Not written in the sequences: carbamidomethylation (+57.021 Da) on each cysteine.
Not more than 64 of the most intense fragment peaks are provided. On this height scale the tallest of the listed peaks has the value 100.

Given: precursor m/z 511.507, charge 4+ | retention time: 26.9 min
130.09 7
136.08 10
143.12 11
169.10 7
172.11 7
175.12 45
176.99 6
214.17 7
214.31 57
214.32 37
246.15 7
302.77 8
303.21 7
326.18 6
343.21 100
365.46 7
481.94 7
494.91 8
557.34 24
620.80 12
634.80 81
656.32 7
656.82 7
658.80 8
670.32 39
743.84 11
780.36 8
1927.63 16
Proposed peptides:
- AEREGRNPATGEAM[+15.9949]TIPAR: high
PTMs: oxidation on M14
Molecular formula: C82H139N29O30S
Calculated mass: 2041.9963 Da
Backbone bonds with an ion: 6 of 18
Neutral mass: 2041.999 Da
Residues the ladder does not order: A1-E12, T15-I16
Fragment ions:
y1 175.12
y2 246.15
y3 343.21
y3^2 172.11
y5 557.34
b12^2 634.80
b13^2 670.32
b14^2 743.84
y3-NH3 326.18
int PA 169.10

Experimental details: Ancient dental calculus from individuals at archaeological sites in the Eastern Eurasian steppe was analysed by shotgun proteomics to detect dietary milk proteins. The aim was to date the onset of ruminant and horse dairying across about 5000 years. Experimental condition: organism: Homo sapiens (ancient); material: dental calculus; extract: demineralized, SP3 protein extraction. For digestion, trypsin was used. The instrument was Q Exactive.